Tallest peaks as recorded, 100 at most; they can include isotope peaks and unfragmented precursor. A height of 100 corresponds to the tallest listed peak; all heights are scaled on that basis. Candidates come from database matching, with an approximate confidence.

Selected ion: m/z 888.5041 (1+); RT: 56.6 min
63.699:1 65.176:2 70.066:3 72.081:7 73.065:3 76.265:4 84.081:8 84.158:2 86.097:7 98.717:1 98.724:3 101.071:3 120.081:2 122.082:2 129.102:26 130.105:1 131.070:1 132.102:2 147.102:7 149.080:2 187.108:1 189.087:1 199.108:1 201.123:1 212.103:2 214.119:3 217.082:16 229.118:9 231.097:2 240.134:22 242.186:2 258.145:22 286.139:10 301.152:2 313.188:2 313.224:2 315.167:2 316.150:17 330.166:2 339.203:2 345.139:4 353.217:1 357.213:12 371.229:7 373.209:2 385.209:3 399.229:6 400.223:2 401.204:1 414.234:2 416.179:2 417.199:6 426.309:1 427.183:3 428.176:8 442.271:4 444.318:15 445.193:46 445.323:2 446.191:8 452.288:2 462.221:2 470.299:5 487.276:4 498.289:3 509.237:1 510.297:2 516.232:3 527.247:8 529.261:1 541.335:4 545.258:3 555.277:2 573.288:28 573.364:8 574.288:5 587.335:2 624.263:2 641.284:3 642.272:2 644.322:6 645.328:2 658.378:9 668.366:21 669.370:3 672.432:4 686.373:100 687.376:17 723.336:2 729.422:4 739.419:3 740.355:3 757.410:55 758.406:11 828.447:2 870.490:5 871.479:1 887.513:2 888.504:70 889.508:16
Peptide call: SEVEKIAL
Estimated confidence: confident, 99%
Monoisotopic mass: 887.4964 Da; Precursor mass error: +0.5 ppm; Intensity explained: 75%; Backbone bonds with an ion: 6 of 7; Protein: Opioid growth factor receptor (OGFR, Q9NZT2); Position in protein: 405-412; Organism: Homo sapiens; Stretches of unproven order: S1-E2
Fragment matches: 132.102 [y_1], 444.318 [y_4], 573.364 [y_5], 672.432 [y_6], 217.082 [b_2], 316.150 [b_3], 445.193 [b_4], 573.288 [b_5], 686.373 [b_6], 757.410 [b_7], 426.309 [y_4-H2O], 427.183 [b_4-H2O], 555.277 [b_5-H2O], 668.366 [b_6-H2O], 189.087 [a_2], 417.199 [a_4], 658.378 [a_6], 870.490 [prec-H2O], 871.479 [prec-NH3], 888.504 [prec], 201.123 [internal EV-CO], 229.118 [internal EV], 240.134 [internal EK-H2O], 242.186 [internal KI], 258.145 [internal EK], 313.224 [internal KIA], 339.203 [internal VEK-H2O], 353.217 [internal EKI-H2O], 357.213 [internal VEK], 371.229 [internal EKI], 470.299 [internal VEKI], 72.081 [imm. V], 84.081 [imm. K-NH3], 86.097 [imm. L/I], 445.323 [y_4 13C], 574.288 [b_5 13C], 669.370 [b_6-H2O 13C], 687.376 [b_6 13C], 758.406 [b_7 13C], 889.508 [prec 13C]

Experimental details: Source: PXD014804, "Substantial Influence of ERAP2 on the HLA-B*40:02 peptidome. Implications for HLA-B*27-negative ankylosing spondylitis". The sample was taken from Homo sapiens. Experimental condition: strain: HMy2.C1R transfected with HLA-B*40:02; material: B lymphoblastoid cells; extract: HLA class I-bound peptides (W6/32 immunoaffinity, acid elution). Keep in mind that nobody digested this sample with a protease before measuring it. The mass spectrometer used was Q Exactive, with HCD as the fragmentation method.